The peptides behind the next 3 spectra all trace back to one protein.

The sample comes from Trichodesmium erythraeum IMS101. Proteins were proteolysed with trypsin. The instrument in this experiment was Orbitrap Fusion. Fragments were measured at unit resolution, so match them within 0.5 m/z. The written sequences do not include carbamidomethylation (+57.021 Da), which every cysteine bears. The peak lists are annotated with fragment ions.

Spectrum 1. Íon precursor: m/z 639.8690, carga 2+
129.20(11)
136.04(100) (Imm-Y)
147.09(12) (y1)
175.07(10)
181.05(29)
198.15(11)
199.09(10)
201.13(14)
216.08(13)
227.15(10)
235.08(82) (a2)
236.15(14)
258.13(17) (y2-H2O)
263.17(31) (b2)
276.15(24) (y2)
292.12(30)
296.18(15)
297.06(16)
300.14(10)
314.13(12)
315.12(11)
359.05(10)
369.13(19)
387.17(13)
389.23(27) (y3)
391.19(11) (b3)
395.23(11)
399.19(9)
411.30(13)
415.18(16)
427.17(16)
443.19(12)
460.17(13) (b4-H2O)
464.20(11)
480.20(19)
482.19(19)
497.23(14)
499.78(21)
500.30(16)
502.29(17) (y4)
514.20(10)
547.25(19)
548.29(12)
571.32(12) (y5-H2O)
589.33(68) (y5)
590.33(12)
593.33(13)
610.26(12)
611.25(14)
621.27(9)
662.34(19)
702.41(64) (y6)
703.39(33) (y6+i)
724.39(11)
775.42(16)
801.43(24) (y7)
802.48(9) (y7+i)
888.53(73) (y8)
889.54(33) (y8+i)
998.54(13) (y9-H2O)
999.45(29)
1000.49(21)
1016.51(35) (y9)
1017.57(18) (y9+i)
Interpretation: VYQSVISLIEK (0.99)

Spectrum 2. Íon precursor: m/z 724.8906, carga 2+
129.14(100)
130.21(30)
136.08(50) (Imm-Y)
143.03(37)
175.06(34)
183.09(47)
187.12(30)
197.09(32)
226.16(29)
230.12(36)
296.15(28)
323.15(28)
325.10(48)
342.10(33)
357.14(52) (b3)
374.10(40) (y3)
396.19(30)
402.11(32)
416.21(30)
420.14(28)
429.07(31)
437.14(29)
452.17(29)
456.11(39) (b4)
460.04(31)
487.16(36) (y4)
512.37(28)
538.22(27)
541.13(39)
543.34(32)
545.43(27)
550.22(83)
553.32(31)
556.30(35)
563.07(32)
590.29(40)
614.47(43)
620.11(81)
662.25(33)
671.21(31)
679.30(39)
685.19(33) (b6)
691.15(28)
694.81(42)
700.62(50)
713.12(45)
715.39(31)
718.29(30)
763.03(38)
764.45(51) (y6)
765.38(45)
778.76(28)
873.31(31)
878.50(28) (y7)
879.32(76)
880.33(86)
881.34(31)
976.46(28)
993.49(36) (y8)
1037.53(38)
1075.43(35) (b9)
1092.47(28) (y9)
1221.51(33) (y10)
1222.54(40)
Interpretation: KVEVDNYNLNLK (0.99)

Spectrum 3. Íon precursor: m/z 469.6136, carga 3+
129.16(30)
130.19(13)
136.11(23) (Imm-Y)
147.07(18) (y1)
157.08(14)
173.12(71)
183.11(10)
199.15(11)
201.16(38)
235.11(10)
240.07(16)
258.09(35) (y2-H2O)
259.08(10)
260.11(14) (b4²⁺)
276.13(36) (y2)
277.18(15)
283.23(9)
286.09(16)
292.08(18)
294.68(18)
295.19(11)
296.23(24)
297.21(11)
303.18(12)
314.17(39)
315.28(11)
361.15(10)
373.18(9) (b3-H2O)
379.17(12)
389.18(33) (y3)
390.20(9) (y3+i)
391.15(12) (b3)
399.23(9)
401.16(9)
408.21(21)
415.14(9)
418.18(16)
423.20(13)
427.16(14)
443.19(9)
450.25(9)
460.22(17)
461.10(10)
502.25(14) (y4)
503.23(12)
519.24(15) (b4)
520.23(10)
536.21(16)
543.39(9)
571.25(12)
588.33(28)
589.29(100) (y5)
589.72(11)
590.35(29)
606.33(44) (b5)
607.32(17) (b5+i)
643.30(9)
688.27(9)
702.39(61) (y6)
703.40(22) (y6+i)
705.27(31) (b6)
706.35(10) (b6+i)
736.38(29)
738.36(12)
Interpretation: KVYQSVISLIEK (0.99)

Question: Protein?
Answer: Sulfatase-modifying factor enzyme domain-containing protein (Tery_0090, Q11A78).

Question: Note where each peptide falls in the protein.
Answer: KVYQSVISLIEK (126-137), VYQSVISLIEK (127-137), KVEVDNYNLNLK (342-353).

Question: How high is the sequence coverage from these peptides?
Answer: Sequence coverage is 5% (24 of 449 residues).